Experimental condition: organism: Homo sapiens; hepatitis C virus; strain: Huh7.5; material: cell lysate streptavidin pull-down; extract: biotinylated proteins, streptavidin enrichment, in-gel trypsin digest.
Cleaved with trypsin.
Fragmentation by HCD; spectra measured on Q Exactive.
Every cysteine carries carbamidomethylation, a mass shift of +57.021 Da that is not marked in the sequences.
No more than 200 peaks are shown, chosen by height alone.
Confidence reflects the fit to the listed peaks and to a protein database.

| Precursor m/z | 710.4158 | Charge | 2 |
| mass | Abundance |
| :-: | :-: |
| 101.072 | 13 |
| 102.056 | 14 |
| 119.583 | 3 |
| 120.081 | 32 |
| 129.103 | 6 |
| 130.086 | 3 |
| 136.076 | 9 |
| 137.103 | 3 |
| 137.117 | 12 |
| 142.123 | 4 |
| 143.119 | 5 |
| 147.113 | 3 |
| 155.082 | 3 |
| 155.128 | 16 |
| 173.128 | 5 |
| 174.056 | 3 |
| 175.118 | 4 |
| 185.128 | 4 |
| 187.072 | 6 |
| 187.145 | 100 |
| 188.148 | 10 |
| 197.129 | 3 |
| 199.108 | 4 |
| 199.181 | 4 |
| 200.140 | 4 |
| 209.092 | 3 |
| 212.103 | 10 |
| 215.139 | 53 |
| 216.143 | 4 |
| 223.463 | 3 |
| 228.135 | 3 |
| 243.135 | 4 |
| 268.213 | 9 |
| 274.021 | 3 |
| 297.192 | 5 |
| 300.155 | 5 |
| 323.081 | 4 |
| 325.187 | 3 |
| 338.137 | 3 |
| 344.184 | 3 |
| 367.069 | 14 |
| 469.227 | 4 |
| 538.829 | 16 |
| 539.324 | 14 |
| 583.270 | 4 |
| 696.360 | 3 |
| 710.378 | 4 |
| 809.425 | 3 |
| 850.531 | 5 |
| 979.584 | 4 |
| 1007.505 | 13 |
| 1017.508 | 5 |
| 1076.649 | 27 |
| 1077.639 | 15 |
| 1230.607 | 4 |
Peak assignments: y1 155.128 | y2 268.213 | y8 979.584 | y9 1076.649 | y9^2 538.829 | b2 215.139 | b3 344.184 | y1-H2O 137.117 | b2-H2O 197.129 | a2 187.145 | int. LN-CO 200.140 | int. LN 228.135 | int. LE 243.135 | int. PEELNL 696.360 | Imm-E 102.056 | a2+i 188.148 | b2+i 216.143
Best hit: TLEPEELNLILK[Label:13C(6)15N(2)]
Confidence in the match: 65%
Lower-ranked matches: none found
Observed mass: 1418.817 Da